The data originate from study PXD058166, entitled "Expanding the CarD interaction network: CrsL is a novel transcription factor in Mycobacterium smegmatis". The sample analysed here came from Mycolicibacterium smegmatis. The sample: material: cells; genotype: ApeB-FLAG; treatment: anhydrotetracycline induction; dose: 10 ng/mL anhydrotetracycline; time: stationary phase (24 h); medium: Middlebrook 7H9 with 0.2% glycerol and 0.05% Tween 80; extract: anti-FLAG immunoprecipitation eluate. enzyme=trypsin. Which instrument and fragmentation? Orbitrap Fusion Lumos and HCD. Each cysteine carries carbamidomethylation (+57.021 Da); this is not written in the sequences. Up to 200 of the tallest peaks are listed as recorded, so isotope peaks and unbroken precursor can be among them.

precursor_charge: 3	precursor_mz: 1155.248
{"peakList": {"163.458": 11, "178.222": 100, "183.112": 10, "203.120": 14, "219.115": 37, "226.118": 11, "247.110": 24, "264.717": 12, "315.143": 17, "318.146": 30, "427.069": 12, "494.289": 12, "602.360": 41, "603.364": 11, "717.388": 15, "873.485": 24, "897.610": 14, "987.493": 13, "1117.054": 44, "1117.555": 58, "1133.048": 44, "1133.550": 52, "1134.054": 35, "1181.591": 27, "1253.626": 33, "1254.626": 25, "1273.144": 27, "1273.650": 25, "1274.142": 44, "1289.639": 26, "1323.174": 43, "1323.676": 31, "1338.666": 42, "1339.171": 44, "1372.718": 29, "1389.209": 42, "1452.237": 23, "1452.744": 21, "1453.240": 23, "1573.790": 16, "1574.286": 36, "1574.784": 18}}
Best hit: unknown